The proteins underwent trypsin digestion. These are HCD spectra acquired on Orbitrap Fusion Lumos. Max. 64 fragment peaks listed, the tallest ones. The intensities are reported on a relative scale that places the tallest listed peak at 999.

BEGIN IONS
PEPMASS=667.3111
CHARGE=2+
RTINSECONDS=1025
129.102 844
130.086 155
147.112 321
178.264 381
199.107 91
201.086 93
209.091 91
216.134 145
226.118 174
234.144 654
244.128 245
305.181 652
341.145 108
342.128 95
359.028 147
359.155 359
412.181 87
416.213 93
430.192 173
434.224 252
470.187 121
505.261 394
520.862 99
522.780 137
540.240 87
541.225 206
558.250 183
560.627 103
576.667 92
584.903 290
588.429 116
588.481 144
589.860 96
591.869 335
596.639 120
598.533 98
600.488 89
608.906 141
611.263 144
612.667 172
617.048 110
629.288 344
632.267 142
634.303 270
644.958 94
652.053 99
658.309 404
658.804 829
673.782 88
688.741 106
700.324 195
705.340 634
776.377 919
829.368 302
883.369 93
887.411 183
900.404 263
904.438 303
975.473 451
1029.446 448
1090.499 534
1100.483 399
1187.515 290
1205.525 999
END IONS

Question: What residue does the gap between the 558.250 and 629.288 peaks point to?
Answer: Delta = 71.038; match: alanine (A) (residue mass 71.037).

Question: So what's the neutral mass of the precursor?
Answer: With 1.00728 as the proton mass, (m/z − 1.00728) × 2 = 1332.608 Da.

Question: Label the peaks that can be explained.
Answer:
147.112	y1 +K
234.144	y2 +S
305.181	y3 +A
434.224	y4 +E
505.261	y5 +A
634.303	y6 +E
705.340	y7 +A
776.377	y8 +A
904.438	y9 +Q
975.473	y10 +A
1090.499	y11 +D
1205.525	y12 +D
244.128	b2 +KD
359.155	b3 +D
430.192	b4 +A
558.250	b5 +Q
629.288	b6 +A
700.324	b7 +A
829.368	b8 +E
900.404	b9 +A
1029.446	b10 +E
1100.483	b11 +A
1187.515	b12 +S
129.102	y1-H2O
130.086	y1-NH3
416.213	y4-H2O
887.411	y9-NH3
226.118	b2-H2O
341.145	b3-H2O
342.128	b3-NH3
412.181	b4-H2O
540.240	b5-H2O
541.225	b5-NH3
216.134	a2
658.309	prec-H2O^2
658.804	prec-NH3^2
201.086	int. AE

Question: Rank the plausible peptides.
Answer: KDDAQAAEAEASK
Estimated confidence: 0.99